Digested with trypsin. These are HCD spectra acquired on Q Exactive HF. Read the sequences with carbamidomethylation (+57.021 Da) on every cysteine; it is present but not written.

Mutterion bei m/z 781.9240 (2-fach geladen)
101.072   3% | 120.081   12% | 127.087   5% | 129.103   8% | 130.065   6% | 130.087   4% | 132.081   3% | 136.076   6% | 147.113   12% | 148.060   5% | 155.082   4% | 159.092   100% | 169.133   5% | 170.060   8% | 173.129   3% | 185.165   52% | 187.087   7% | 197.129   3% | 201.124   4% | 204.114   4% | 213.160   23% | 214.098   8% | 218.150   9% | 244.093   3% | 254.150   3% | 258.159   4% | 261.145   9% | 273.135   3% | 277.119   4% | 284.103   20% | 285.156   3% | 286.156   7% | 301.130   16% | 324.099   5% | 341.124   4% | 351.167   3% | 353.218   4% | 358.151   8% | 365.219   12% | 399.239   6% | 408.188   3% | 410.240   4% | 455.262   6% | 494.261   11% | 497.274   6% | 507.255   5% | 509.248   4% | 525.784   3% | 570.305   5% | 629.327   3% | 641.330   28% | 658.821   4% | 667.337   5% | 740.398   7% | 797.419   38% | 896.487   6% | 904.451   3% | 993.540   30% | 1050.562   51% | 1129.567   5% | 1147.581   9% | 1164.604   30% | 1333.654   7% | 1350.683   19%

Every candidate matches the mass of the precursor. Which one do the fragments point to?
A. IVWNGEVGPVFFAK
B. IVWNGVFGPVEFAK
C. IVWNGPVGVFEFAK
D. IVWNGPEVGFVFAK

C
The b and y ion matches total 12 for A, 13 for B, 17 for C and 13 for D.

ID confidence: very strong
Ions assigned:
ion	m/z
y1	147.113
y2	218.150
y3	365.219
y4	494.261
y5	641.330
y6	740.398
y7	797.419
y8	896.487
y9	993.540
y9++	497.274
y10	1050.562
y10++	525.784
y11	1164.604
y12	1350.683
b2	213.160
b3	399.239
b5	570.305
y1-H2O	129.103
y1-NH3	130.087
y2-NH3	201.124
y11-NH3	1147.581
y12-NH3	1333.654
y12-NH3++	667.337
a2	185.165
internal GP-CO	127.087
internal GP	155.082
internal PV-CO	169.133
internal PV	197.129
internal GPV	254.150
internal VW-CO	258.159
internal WN-CO	273.135
internal FE	277.119
internal VW	286.156
internal WN	301.130
internal PVGV	353.218
internal WNG	358.151
internal PVGVFE	629.327
F immonium	120.081
W immonium	159.092